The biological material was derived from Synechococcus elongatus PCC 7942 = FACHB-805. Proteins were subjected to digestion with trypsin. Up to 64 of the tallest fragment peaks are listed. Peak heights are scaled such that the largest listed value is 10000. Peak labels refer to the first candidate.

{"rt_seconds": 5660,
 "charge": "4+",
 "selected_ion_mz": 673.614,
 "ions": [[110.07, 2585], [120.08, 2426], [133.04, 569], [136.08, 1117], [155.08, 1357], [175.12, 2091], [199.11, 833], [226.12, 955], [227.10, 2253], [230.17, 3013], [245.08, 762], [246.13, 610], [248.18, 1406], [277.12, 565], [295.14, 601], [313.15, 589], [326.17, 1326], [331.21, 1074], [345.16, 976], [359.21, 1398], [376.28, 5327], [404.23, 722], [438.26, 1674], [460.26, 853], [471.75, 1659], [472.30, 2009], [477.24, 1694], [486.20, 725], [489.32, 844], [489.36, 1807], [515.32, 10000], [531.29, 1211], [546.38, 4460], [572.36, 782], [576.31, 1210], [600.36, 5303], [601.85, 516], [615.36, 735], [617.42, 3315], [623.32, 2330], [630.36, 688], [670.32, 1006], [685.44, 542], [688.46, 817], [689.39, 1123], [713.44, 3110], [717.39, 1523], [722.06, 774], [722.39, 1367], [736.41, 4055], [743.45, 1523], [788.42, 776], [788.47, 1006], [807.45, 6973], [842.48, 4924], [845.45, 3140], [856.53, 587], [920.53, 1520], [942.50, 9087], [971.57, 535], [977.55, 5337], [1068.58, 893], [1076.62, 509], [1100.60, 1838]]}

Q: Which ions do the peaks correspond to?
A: 376.28 is y1, 600.36 is b3, 842.48 is b5, 546.38 is y3, 617.42 is y4, 713.44 is b4, 230.17 is intact tag, 120.08 is imm. F, 472.30 is b2, 489.36 is y2, 359.21 is b1, 326.17 is internal-PEV, 670.32 is internal-PEVC(+57.02)LA, 345.16 is internal-C(+57.02)LA, 1068.58 is b7, 688.46 is y5, 572.36 is a3, 486.20 is internal-PEVC(+57.02), 133.04 is imm. C(cam), 685.44 is a4

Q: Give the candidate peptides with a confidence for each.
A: (+229.16)-ELQLEPEVC(+57.02)LAFEDTAAGLK(+229.16) 99%
Likely interfering peptide: (+229.16)-ETYLALGVPGASVAEGVR (3+, m/z 673.38): 175.12 is y1, 331.21 is y3, 460.26 is b2, 531.29 is y5, 623.32 is b3, 630.36 is y6, 717.39 is y7, 736.41 is b4, 788.42 is y8, 807.45 is b5, 845.45 is y9, 920.53 is b6, 942.50 is y10, 977.55 is b7, 1076.62 is b8